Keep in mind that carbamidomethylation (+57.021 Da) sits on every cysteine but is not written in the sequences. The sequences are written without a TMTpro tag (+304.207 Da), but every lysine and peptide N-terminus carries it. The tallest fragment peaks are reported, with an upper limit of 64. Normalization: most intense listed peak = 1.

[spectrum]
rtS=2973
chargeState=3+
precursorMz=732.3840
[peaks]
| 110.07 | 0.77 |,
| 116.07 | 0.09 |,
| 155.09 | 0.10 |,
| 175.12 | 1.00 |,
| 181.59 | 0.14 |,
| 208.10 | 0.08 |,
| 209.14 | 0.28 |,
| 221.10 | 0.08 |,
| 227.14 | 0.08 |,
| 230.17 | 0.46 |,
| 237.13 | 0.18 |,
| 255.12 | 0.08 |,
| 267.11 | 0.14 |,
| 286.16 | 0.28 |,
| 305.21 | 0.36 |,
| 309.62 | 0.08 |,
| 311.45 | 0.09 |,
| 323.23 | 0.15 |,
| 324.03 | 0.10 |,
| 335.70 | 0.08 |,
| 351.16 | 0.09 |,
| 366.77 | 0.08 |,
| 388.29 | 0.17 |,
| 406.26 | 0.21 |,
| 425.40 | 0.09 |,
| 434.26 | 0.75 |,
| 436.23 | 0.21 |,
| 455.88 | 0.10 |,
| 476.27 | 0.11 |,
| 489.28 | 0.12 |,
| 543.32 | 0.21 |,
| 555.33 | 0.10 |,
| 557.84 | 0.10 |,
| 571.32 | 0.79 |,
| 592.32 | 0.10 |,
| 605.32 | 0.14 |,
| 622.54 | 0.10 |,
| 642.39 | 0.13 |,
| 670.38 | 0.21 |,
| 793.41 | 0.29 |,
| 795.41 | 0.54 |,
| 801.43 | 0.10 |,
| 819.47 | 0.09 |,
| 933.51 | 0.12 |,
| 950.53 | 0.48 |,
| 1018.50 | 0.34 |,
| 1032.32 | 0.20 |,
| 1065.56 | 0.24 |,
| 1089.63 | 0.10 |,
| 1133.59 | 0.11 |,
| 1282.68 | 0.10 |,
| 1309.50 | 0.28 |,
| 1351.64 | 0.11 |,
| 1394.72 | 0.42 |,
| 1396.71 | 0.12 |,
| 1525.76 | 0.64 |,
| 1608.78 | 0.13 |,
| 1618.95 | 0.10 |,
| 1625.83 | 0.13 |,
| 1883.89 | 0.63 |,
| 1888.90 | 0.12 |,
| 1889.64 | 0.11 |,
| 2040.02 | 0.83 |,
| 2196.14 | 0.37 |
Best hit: EHVMSEIDNNKDR, probability 99%
Molecular formula: C79[13C]14H153N23[15N]4O31S
Monoisotopic mass: 2194.1298 Da
Intensity explained: 48%
Protein: Nucleobindin-2 (Nucb2, P81117)
Position in protein: 299-311
Taxon: Mus musculus
Precursor neutral mass: 2194.130 Da
Assigned peaks:
H immonium: 110.07
y1: 175.12
internal-HV-CO: 209.14
internal-HV: 237.13
b2++: 286.16
tag ion: 305.21
b3++: 335.70
a1: 406.26
b1: 434.26
a2: 543.32
b2: 571.32
a3: 642.39
b3: 670.38
b4: 801.43
y4-NH3: 819.47
y5-NH3: 933.51
y5: 950.53
y6: 1065.56
y9: 1394.72
y10: 1525.76

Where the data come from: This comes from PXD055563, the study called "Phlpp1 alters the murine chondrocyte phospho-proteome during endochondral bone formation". Sample organism: Mus musculus. Recorded for this sample: material: chondrocytes; extract: total protein (unenriched); fraction: 07. The sample was digested using trypsin. The spectra were recorded on Orbitrap Fusion Lumos.